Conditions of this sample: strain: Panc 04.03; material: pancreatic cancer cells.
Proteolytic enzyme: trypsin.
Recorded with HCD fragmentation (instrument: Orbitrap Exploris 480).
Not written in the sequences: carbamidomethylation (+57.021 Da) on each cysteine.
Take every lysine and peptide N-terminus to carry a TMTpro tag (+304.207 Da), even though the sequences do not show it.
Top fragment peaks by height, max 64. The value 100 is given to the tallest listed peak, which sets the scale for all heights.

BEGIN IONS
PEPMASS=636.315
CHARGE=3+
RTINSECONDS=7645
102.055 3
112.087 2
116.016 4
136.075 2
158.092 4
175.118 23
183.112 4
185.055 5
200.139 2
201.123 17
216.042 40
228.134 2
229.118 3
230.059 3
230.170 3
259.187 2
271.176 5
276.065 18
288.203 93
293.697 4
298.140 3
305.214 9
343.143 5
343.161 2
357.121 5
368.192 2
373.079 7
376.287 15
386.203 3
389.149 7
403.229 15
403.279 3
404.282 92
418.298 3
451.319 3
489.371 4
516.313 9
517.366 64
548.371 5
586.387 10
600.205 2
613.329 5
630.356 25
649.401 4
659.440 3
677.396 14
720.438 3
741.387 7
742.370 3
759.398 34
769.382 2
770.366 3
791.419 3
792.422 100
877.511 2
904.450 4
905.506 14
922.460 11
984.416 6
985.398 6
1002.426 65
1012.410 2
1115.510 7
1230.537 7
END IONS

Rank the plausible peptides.
VICDIY[Phospho]ENLDLR, firm, 99%

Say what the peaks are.
immonium E 102.055
immonium R-NH3 112.087
immonium Y 136.075
y1-NH3 158.092
y1 175.118
int NL-CO 200.139
int DI-CO 201.123
immonium Y(ph) 216.042
int NL 228.134
int DI 229.118
y2-NH3 271.176
int CD 276.065
y2 288.203
intact tag 305.214
int NLD 343.161
int IY[Phospho] 357.121
int Y[Phospho]E 373.079
a1 376.287
y3-NH3 386.203
int ICD 389.149
y3 403.229
b1 404.282
a2 489.371
y4 516.313
b2 517.366
int IY[Phospho]EN 600.205
y5-NH3 613.329
y5 630.356
a3 649.401
b3 677.396
y6-H2O 741.387
y6-NH3 742.370
y6 759.398
b4 792.422
a5 877.511
b5 905.506
y7-H2O 984.416
y7-NH3 985.398
y7 1002.426
y8 1115.510
y9 1230.537

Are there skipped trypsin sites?
None were missed.

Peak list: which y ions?
y1, y2, y3, y4, y5, y6, y7, y8 and y9.

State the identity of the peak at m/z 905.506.
mz=905.506; ion=b5; description=the first 5 residues (VICDI), charge 1+

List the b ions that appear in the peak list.
b1, b2, b3, b4 and b5.